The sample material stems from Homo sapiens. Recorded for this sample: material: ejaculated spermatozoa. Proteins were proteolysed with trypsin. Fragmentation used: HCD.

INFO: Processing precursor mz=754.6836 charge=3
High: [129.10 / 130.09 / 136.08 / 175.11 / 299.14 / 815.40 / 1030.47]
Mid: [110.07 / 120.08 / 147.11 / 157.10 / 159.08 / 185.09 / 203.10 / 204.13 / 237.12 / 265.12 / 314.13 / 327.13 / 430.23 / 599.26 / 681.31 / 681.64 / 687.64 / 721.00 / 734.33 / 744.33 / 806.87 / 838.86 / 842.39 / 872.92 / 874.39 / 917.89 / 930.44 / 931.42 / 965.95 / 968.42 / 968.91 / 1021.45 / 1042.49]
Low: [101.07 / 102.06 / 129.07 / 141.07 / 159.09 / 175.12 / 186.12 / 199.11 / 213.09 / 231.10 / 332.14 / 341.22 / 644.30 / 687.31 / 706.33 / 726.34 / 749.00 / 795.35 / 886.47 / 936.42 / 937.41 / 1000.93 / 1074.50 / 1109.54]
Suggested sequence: TTEADDPFKDRELPGC[Carbamidomethyl]PEGK [0.90]
Calculated mass: 2261.0270 Da | Bond coverage: 10 of 19 | Stretches of unproven order: P7-L13, P14-C16, P17-E18
Fragment annotation:
ion	m/z
y14 2+	815.40
y18 2+	1030.47
y1-H2O	129.10
y1-NH3	130.09
a2	175.11
b2	203.10
y17 2+	965.95
y2	204.13
y4	430.23
b2-H2O	185.09
y7	744.33
b3-H2O	314.13
y16 2+	930.44
y15 2+	872.92
y1	147.11
y19 3+	721.00
y18 3+ isotope	687.64
F immonium	120.08
int(TE)	231.10
y18 3+	687.31
y17 3+	644.30
b3	332.14
precursor-NH3 3+	749.00
y2-H2O	186.12
E immonium	102.06
int(DP)	213.09